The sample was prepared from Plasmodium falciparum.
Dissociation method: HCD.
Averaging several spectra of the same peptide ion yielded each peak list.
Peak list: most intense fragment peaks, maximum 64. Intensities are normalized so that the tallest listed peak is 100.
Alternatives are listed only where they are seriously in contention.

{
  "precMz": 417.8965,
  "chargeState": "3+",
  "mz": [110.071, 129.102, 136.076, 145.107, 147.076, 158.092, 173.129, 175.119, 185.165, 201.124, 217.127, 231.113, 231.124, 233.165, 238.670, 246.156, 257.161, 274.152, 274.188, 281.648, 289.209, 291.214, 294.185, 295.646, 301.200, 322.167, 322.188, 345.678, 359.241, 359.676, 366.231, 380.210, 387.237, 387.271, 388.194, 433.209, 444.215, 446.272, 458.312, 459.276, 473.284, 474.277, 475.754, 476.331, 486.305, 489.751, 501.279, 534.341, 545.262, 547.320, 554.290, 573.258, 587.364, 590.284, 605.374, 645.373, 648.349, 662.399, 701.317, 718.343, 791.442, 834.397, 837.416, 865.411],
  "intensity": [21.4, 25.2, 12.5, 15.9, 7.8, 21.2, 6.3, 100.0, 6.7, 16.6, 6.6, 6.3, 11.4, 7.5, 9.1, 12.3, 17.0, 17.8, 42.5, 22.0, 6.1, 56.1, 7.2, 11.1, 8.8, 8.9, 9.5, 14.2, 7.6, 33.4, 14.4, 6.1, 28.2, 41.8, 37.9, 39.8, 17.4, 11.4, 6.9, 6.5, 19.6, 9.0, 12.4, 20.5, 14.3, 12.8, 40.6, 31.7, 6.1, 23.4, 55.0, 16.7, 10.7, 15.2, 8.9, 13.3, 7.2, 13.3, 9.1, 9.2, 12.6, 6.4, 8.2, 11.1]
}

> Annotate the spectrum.
145.107 (intact tag), 158.092 (y1-NH3), 175.119 (y1), 231.124 (b2^2), 257.161 (y2-NH3), 274.188 (y2), 295.646 (b3^2), 359.676 (b4^2), 387.271 (y3), 433.209 (b5^2), 444.215 (b2-NH3), 474.277 (y7^2), 489.751 (b6^2), 534.341 (y4), 573.258 (b3-NH3), 590.284 (b3), 645.373 (y5-NH3), 662.399 (y5), 701.317 (b4-NH3), 718.343 (b4), 791.442 (y6), 837.416 (a5), 865.411 (b5)

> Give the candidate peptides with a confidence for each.
[iTRAQ4plex]-C[Carbamidomethyl]REQFIVR
Estimated probability: 99%

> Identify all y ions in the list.
y1, y2, y3, y4, y5, y6 and y7.

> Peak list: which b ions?
b2, b3, b4, b5 and b6.

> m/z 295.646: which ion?
What appears at m/z 295.646 is b3^2, namely the first 3 residues (CRE), charge 2+.